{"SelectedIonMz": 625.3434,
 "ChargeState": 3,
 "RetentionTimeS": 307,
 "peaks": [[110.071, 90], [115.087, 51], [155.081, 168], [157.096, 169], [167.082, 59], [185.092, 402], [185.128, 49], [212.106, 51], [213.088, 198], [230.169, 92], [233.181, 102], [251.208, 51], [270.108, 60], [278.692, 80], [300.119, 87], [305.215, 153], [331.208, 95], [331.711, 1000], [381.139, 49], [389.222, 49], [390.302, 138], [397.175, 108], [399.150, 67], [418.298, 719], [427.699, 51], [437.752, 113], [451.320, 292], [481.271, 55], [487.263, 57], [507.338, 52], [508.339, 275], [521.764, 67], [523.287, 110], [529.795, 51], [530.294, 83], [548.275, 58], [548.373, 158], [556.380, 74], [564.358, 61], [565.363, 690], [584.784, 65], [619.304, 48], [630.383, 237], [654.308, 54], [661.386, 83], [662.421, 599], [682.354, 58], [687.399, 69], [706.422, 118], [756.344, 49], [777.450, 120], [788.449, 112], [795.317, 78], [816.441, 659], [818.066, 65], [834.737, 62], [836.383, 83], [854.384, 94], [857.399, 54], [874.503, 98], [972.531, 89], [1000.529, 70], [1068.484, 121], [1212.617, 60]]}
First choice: [TMTpro]-LPN[Deamidated]GEPSPDPGGK[TMTpro]
Assignment confidence: near certain
PTMs: a TMTpro tag on the N-terminus, deamidation on N3 and a TMTpro tag on K13 | Mass error: +0.3 ppm | Intensity explained: 73% | Cleavages seen: 11 of 12 | Observed mass: 1873.008 Da
Explained peaks:
  155.081 internal PG
  157.096 internal PS-CO
  167.082 internal PS-H2O
  185.092 internal PS
  213.088 internal PN[Deamidated]
  270.108 internal PN[Deamidated]G
  300.119 internal SPD
  305.215 intact tag
  331.711 y4++
  389.222 y5++
  390.302 a1
  397.175 internal PSPD
  399.150 internal PN[Deamidated]GE
  418.298 b1
  437.752 y6++
  451.320 y1
  481.271 y7++
  508.339 y2
  529.795 y8++
  565.363 y3
  630.383 b3
  662.421 y4
  687.399 b4
  777.450 y5
  788.449 a5
  816.441 b5
  874.503 y6
  972.531 a7
  1000.529 b7
  1212.617 b9

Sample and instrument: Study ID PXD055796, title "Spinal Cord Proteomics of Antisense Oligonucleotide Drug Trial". Organism(s): Homo sapiens. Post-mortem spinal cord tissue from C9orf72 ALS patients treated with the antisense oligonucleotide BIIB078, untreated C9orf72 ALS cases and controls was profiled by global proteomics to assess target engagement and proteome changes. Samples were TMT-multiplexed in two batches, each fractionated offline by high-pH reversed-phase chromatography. Sample conditions: run type: fraction series; material: spinal cord tissue; extract: high-pH reversed-phase peptide fraction; fraction: 58. The digest was prepared with trypsin. Instrument used: Orbitrap Astral. Fragmentation used: HCD.